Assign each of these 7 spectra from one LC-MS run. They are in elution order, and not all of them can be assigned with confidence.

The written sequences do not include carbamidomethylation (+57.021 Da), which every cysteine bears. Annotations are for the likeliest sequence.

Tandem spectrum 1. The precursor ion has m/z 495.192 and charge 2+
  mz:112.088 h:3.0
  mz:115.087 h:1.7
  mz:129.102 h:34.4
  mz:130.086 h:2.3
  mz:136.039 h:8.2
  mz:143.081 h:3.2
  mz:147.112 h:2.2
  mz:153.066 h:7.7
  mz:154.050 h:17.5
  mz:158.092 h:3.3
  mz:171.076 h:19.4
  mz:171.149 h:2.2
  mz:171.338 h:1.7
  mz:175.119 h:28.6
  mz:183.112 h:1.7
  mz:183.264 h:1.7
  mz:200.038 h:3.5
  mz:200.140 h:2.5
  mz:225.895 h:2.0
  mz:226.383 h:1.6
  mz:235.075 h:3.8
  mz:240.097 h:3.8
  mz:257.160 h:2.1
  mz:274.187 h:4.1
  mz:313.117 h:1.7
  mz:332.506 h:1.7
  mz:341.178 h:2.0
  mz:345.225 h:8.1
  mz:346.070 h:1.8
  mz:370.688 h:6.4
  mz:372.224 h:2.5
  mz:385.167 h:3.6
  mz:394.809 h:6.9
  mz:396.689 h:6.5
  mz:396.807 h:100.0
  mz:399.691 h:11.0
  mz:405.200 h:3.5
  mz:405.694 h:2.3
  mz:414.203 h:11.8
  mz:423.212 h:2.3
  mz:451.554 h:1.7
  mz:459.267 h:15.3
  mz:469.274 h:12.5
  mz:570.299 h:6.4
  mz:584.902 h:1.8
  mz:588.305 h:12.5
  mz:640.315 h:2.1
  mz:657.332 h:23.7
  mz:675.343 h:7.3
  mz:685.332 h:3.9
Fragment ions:
175.119	y1 +R
274.187	y2 +V
345.225	y3 +A
459.267	y4 +N
588.305	y5 +E
675.343	y6 +S
158.092	y1-NH3
257.160	y2-NH3
570.299	y5-H2O
657.332	y6-H2O
112.088	immonium R-NH3
Candidate: S[+79.9663]M[+15.9949]SENAVR
Confidence: uncertain
Competing matches: SM[+15.9949]S[+79.9663]ENAVR (uncertain)
Protein: Mitochondrial fission factor (MFF, Q9GZY8)

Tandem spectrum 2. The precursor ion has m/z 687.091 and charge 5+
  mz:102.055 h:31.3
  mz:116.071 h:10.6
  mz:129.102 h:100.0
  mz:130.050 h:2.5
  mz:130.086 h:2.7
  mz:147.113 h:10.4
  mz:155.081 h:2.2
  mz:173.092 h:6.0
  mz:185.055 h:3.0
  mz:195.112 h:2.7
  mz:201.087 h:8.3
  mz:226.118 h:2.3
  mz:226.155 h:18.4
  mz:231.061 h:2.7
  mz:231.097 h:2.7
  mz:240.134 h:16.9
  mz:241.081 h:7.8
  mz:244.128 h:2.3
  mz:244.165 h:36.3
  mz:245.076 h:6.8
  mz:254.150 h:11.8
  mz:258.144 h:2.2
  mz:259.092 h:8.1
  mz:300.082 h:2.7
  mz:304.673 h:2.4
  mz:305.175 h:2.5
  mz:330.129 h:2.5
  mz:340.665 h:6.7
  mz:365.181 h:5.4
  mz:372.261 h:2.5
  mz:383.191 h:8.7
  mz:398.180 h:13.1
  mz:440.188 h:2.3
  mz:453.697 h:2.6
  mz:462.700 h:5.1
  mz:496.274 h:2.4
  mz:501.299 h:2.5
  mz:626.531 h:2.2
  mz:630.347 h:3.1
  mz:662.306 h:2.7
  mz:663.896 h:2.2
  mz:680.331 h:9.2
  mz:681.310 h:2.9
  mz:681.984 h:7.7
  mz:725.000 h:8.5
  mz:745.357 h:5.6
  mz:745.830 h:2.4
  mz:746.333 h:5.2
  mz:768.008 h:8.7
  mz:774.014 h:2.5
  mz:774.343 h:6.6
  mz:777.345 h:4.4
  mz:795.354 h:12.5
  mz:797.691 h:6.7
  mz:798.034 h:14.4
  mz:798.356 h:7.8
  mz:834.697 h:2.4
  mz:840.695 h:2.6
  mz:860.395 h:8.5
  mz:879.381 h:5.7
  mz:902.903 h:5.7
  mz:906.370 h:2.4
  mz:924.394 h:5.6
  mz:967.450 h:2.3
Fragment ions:
147.113	y1 +K
795.354	y6
398.180	y6++
924.394	y7 +E
462.700	y7++
130.086	y1-NH3
777.345	y6-H2O
453.697	y7-H2O++
681.310	y12-H2O++
745.830	y13-H2O++
Candidate: KS[+79.9663]DLFQDDLY[+79.9663]PDTAGPEAALEAEEWFEGK
Confidence: outside chance
Competing matches: KS[+79.9663]DLFQDDLYPDT[+79.9663]AGPEAALEAEEWFEGK (outside chance); KSDLFQDDLY[+79.9663]PDT[+79.9663]AGPEAALEAEEWFEGK (outside chance)

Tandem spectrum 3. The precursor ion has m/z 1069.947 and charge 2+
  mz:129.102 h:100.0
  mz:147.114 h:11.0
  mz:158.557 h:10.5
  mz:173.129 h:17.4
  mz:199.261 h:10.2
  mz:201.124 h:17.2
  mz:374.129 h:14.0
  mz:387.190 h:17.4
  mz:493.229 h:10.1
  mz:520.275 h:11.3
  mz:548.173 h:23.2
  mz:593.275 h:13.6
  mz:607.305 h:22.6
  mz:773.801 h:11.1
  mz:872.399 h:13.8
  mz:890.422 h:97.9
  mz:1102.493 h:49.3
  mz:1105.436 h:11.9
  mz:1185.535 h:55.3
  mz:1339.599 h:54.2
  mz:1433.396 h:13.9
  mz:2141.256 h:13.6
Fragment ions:
147.114	y1 +K
520.275	y6
607.305	y7 +S
890.422	y10 +PAD
1102.493	y12 +PD
201.124	b2 +SL
129.102	y1-H2O
1185.535	y13-H3PO4
593.275	y13-H3PO4++
1339.599	y15-H3PO4
173.129	a2
374.129	internal SDNG
548.173	internal PGT[+79.9663]PD
Candidate: SLSDNGQPGT[+79.9663]PDPADSGGTSAK
Confidence: probable
PTMs: phosphorylation on T10 | Chemical formula: C82H132N25O40P | Backbone bonds with an ion: 6 of 21 | Protein: Small subunit processome component 20 homolog (UTP20, O75691)

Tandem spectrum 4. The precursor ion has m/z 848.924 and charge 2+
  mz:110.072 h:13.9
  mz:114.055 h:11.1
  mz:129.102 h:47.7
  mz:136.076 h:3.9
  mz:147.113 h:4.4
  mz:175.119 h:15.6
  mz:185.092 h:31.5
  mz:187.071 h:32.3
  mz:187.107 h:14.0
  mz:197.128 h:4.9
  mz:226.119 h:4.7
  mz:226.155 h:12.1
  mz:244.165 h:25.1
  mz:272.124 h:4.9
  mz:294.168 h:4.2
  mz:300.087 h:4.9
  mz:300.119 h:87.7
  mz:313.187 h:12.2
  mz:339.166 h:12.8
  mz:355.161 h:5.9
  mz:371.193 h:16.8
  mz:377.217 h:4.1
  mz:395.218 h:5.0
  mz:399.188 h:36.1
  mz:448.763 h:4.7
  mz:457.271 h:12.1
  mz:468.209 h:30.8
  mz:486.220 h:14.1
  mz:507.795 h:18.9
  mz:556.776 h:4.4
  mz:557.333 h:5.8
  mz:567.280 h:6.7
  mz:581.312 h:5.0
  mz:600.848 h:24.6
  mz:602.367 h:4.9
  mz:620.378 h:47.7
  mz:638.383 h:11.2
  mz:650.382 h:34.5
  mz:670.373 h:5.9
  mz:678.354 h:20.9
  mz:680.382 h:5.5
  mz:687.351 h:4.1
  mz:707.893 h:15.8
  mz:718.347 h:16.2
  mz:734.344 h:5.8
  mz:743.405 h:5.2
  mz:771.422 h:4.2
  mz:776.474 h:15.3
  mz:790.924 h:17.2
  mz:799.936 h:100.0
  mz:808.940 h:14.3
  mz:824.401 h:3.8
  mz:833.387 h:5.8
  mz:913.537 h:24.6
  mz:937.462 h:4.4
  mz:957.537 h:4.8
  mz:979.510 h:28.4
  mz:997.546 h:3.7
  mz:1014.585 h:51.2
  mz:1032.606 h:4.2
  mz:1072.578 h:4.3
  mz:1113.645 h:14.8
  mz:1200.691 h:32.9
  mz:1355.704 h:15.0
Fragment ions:
147.113	y1 +K
244.165	y2 +P
718.347	y6
114.055	b1 +[+42.0106]-A
185.092	b2 +A
300.119	b3 +D
399.188	b4 +V
486.220	b5 +S
129.102	y1-H2O
226.155	y2-H2O
313.187	y3-H3PO4
620.378	y6-H3PO4
776.474	y7-H3PO4
913.537	y8-H3PO4
457.271	y8-H3PO4++
1014.585	y9-H3PO4
507.795	y9-H3PO4++
1113.645	y10-H3PO4
557.333	y10-H3PO4++
1200.691	y11-H3PO4
600.848	y11-H3PO4++
650.382	y12-H3PO4++
707.893	y13-H3PO4++
743.405	y14-H3PO4++
468.209	b5-H2O
567.280	b6-H2O
1355.704	b13-H3PO4
678.354	b13-H3PO4++
272.124	a3
371.193	a4
799.936	prec-H3PO4++
187.071	internal AD
187.107	internal VS
294.168	internal HR
395.218	internal THR
110.072	immonium H
Candidate: [+42.0106]-AADVSVTHRPPLS[+79.9663]PK
Confidence: secure
PTMs: acetylation on the N-terminus and phosphorylation on S13 | Chemical formula: C71H118N21O25P | Backbone bonds with an ion: 8 of 14 | Protein: Ribonucleoprotein PTB-binding 1 (RAVER1, Q8IY67)

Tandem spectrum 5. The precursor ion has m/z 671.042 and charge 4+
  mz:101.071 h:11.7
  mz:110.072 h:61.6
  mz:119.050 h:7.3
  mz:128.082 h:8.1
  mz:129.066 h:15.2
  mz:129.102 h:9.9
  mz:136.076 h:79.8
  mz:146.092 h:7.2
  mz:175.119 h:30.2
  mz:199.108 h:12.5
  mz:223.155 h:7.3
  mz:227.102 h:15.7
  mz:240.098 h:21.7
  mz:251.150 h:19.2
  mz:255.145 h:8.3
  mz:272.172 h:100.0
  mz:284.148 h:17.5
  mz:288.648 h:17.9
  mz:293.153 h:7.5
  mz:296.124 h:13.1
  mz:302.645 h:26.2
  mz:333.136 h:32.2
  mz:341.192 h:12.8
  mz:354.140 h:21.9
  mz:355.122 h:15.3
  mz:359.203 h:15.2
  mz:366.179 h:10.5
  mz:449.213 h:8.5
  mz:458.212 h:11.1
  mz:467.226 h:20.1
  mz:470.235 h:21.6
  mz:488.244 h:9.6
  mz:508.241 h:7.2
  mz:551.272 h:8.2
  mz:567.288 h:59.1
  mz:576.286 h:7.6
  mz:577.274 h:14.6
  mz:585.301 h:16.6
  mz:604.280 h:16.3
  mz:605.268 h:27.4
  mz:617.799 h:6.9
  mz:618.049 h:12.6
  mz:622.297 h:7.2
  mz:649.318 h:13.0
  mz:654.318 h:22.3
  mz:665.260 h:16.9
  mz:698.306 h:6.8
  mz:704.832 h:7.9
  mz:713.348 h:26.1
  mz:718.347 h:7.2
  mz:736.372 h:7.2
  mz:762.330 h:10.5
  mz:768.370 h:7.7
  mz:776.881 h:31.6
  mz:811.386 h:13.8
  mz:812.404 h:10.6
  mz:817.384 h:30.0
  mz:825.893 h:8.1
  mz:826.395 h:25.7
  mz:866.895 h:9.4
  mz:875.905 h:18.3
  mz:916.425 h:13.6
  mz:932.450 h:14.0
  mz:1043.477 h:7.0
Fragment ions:
175.119	y1 +R
272.172	y2 +P
665.260	y5 +PES[+79.9663]
333.136	y5++
622.297	b5
255.145	y2-NH3
341.192	y3-H3PO4
470.235	y4-H3PO4
567.288	y5-H3PO4
284.148	y5-H3PO4++
654.318	y6-H3PO4
817.384	y7-H3PO4
1043.477	y9-H3PO4
776.881	y13-H3PO4++
240.098	b2-NH3
354.140	b3-H2O
355.122	b3-NH3
467.226	b4-H2O
604.280	b5-H2O
605.268	b5-NH3
302.645	b5-H2O++
718.347	b6-NH3
698.306	b11-NH3++
762.330	b12-NH3++
101.071	a1
199.108	internal PE-CO
223.155	internal LH-CO
227.102	internal PE
251.150	internal LH
366.179	internal DLH
736.372	internal PQRQPE
110.072	immonium H
136.076	immonium Y
Candidate: QQDLHLES[+79.9663]PQRQPEYSPES[+79.9663]PR
Confidence: probable
Competing matches: QQDLHLES[+79.9663]PQRQPEYS[+79.9663]PESPR (outside chance)
PTMs: phosphorylation on S8 and phosphorylation on S19 | Chemical formula: C107H167N33O44P2 | Backbone bonds with an ion: 4 of 20 | Protein: Coiled-coil domain-containing protein 86 (CCDC86, Q9H6F5)

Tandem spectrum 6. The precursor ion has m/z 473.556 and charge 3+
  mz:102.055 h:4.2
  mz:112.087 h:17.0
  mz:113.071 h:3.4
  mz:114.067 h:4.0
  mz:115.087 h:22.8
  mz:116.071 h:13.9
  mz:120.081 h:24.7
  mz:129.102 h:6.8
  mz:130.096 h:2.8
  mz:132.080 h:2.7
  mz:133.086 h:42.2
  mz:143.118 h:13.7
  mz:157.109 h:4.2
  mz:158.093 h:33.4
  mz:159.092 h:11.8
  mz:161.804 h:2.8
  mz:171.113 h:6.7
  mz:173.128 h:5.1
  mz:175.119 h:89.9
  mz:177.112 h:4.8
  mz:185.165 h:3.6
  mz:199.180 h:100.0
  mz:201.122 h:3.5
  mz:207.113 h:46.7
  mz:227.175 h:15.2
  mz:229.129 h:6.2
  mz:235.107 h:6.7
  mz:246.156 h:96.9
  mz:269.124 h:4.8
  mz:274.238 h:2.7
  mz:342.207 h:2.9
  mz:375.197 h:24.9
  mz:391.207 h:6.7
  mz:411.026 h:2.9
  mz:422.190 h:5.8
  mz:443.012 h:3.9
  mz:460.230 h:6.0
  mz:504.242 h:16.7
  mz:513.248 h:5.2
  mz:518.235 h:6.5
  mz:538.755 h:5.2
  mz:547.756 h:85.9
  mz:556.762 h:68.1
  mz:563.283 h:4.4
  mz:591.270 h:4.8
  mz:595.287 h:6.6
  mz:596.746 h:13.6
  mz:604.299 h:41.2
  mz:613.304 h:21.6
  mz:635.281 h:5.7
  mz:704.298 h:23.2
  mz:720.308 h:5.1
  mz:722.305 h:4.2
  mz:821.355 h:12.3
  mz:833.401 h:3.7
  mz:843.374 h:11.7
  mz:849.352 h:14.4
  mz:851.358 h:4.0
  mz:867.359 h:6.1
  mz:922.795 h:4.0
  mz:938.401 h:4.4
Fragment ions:
175.119	y1 +R
246.156	y2 +A
375.197	y3 +E
504.242	y4 +E
635.281	y5 +M
513.248	y8++ +FRS
596.746	y9++ +S[+79.9663]
227.175	b2 +LL
157.109	y1-H2O
158.093	y1-NH3
229.129	y2-NH3
704.298	y6-H2O
547.756	y9-H3PO4++
604.299	y10-H3PO4++
199.180	a2
391.207	internal FRS
102.055	immonium E
112.087	immonium R-NH3
120.081	immonium F
Candidate: LLS[+79.9663]FRSMEEAR
Confidence: probable
PTMs: phosphorylation on S3 | Chemical formula: C57H96N17O21PS | Backbone bonds with an ion: 7 of 10 | Protein: Zinc finger ZZ-type and EF-hand domain-containing protein 1 (ZZEF1, O43149)

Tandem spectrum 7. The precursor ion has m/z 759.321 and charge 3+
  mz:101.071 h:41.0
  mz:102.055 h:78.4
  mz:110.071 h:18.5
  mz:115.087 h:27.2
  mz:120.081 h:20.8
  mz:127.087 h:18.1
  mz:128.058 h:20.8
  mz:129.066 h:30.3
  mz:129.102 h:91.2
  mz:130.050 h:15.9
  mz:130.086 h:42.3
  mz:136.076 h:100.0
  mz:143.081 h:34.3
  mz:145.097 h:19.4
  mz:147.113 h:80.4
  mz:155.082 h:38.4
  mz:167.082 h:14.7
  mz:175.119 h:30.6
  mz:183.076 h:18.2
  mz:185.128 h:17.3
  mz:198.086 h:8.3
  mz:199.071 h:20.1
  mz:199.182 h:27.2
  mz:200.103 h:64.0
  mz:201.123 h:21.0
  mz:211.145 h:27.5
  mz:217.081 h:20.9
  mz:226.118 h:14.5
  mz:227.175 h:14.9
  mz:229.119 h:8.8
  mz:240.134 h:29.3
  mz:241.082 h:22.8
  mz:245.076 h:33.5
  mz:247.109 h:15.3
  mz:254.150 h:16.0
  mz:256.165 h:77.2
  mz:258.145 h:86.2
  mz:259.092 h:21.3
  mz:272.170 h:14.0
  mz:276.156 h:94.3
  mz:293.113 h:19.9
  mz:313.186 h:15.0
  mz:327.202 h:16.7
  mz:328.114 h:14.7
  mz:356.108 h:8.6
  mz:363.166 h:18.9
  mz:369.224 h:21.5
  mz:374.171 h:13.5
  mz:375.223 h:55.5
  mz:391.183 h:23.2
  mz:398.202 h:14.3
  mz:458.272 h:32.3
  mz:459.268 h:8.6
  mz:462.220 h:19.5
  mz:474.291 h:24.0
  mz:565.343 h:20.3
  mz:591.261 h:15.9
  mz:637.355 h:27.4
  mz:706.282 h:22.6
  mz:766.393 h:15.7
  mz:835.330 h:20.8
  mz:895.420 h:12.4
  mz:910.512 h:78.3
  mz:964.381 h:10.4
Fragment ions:
147.113	y1 +K
276.156	y2 +E
391.183	y3 +D
462.220	y4 +A
591.261	y5 +E
706.282	y6 +D
835.330	y7 +E
964.381	y8 +E
143.081	b2 +AA
256.165	b3 +L
129.102	y1-H2O
130.086	y1-NH3
258.145	y2-H2O
115.087	a2
313.186	internal LAQ
363.166	internal AQY
101.071	immonium Q
102.055	immonium E
136.076	immonium Y
Candidate: AALLAQYADVT[+79.9663]DEEDEADEK
Confidence: probable
PTMs: phosphorylation on T11 | Chemical formula: C92H143N22O43P | Backbone bonds with an ion: 10 of 19 | Protein: Coiled-coil domain-containing protein 43 (CCDC43, Q96MW1)

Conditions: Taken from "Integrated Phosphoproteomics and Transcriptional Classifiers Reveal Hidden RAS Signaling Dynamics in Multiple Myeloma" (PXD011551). Organism(s): Homo sapiens. Experimental condition: health: multiple myeloma; strain: MM.1S; extract: phosphopeptide enrichment (Fe3+-IMAC). The protease used was trypsin. The peptide ions were fragmented by HCD; the mass spectrometer was Q Exactive Plus.